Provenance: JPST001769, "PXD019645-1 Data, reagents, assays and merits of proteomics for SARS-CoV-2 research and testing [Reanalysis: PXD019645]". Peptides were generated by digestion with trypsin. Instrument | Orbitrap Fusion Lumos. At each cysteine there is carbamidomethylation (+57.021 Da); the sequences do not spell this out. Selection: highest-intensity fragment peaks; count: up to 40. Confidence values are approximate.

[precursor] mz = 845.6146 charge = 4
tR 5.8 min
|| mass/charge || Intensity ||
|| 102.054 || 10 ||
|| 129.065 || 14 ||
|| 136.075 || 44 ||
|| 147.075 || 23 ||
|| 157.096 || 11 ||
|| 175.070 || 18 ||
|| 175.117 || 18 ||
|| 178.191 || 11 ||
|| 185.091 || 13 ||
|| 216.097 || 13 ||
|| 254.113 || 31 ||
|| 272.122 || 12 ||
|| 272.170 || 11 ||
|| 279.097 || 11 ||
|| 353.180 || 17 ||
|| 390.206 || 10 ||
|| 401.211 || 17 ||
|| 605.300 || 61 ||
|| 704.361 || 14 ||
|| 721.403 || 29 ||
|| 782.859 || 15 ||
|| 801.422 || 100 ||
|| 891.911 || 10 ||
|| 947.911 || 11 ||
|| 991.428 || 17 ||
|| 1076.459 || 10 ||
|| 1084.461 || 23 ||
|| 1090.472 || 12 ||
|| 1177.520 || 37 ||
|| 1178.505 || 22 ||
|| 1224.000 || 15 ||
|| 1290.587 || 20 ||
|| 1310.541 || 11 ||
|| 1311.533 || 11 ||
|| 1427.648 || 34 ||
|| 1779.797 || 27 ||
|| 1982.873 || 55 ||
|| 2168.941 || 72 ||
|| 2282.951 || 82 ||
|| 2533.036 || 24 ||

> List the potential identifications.
SSPSSVTNSSYDGESDSQHHLSCEPVSQTNR
Reliability: very high

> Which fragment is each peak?
175.117 (y1), 390.206 (y3), 605.300 (y5), 704.361 (y6), 801.422 (y7), 401.211 (y7++), 1090.472 (y9), 1177.520 (y10), 1290.587 (y11), 1427.648 (y12), 782.859 (y13++), 1779.797 (y15), 947.911 (y16++), 991.428 (y17++), 1084.461 (y19++), 2282.951 (y20), 2533.036 (y22), 1310.541 (y23++), 175.070 (b2), 272.122 (b3), 254.113 (b3-H2O), 147.075 (a2), 157.096 (int. SP-CO), 185.091 (int. SP), 216.097 (int. TN), 279.097 (int. YD), 102.054 (Imm-E), 136.075 (Imm-Y)

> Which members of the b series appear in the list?
b2 and b3.

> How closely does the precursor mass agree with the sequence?
That is an error of +0.1 ppm, since the calculated m/z is 845.6145.

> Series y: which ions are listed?
y1, y3, y5, y6, y7, y9, y10, y11, y12, y13, y15, y16, y17, y19, y20, y22 and y23.

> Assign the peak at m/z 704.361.
Assignment for m/z 704.361: y6, i.e. the last 6 residues (VSQTNR), charge 1+.